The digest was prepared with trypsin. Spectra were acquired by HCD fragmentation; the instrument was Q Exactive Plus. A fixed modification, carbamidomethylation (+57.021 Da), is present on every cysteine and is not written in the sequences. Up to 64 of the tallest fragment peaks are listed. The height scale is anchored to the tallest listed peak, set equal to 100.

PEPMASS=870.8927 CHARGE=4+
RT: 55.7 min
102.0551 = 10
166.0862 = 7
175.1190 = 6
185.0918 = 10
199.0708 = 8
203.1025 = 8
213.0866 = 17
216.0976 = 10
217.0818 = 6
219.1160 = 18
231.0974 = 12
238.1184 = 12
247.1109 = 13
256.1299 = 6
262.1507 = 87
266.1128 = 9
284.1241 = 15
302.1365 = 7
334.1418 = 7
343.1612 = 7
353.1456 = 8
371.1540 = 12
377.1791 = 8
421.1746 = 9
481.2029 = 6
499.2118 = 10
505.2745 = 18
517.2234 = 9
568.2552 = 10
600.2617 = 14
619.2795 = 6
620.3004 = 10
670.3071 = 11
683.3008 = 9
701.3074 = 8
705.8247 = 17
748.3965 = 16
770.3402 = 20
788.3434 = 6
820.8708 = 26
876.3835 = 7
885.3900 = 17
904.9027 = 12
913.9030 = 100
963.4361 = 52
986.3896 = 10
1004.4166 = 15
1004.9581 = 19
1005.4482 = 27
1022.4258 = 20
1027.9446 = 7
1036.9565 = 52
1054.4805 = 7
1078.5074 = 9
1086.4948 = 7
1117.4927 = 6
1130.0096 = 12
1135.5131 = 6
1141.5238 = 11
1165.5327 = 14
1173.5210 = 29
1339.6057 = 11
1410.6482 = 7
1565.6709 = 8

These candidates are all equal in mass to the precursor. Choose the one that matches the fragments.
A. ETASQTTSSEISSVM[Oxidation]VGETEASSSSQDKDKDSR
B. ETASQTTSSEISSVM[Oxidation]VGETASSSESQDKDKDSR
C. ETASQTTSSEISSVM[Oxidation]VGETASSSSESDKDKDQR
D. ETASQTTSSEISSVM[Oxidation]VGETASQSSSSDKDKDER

A. b and y ions matched: 26 for A, 21 for B, 15 for C and 15 for D.

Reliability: 99%
Labelled peaks: y1 = 175.1190, y2 = 262.1507, y3 = 377.1791, y4 = 505.2745, y5 = 620.3004, y6 = 748.3965, y9 = 1078.5074, y10 = 1165.5327, y12 = 1339.6057, y12^2+ = 670.3071, y13 = 1410.6482, y13^2+ = 705.8247, y14^2+ = 770.3402, y15^2+ = 820.8708, y16^2+ = 885.3900, y17^2+ = 913.9030, y18^2+ = 963.4361, y19^2+ = 1036.9565, y20^2+ = 1086.4948, y21^2+ = 1130.0096, y22^2+ = 1173.5210, b2 = 231.0974, b3 = 302.1365, b5 = 517.2234, b10 = 1022.4258, b11 = 1135.5131, y16-H2O^2+ = 876.3835, y17-H2O^2+ = 904.9027, y19-CH4SO^2+ = 1004.9581, y19-H2O^2+ = 1027.9446, y22-CH4SO^2+ = 1141.5238, b2-H2O = 213.0866, b3-H2O = 284.1241, b4-H2O = 371.1540, b5-H2O = 499.2118, b6-H2O = 600.2617, b7-H2O = 701.3074, b8-H2O = 788.3434, b10-H2O = 1004.4166, b11-H2O = 1117.4927, a1 = 102.0551, a2 = 203.1025, internal SE-H2O = 199.0708, internal SQ = 216.0976, internal SE = 217.0818, internal VM[Oxidation]-CO = 219.1160, internal VM[Oxidation] = 247.1109, internal SVM[Oxidation] = 334.1418, internal SSVM[Oxidation] = 421.1746